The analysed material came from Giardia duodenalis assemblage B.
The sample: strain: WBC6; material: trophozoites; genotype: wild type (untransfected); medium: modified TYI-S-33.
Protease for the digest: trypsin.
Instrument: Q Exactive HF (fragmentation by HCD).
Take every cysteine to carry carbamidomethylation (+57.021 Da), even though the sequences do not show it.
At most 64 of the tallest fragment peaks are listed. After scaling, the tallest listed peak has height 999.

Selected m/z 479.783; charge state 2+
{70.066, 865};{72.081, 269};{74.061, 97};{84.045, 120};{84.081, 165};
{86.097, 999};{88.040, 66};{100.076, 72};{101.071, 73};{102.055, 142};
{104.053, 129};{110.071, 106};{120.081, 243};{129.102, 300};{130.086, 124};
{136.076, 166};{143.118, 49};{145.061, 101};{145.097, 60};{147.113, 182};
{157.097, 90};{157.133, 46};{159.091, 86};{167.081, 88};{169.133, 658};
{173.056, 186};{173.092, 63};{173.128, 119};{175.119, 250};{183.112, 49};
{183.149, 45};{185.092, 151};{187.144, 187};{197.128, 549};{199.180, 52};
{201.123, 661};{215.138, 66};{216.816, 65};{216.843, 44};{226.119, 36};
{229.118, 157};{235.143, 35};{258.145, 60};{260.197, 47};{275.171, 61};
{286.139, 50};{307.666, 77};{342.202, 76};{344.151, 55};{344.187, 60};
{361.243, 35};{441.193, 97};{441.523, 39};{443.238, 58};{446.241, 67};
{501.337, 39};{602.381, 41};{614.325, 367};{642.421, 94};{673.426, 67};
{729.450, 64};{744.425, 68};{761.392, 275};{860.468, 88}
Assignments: [(147.113, "y1"), (260.197, "y2"), (361.243, "y3"), (602.381, "y5"), (673.426, "y6"), (173.056, "b1"), (286.139, "b2"), (129.102, "y1-H2O"), (130.086, "y1-NH3"), (145.061, "a1"), (258.145, "a2"), (74.061, "T immonium"), (84.045, "E-H2O immonium"), (84.081, "K-NH3 immonium"), (86.097, "L/I immonium"), (101.071, "Q immonium"), (102.055, "E immonium")]
Match: (+43.01)-ELALQTLK
Reliability: 75%
Neutral mass: 957.551 Da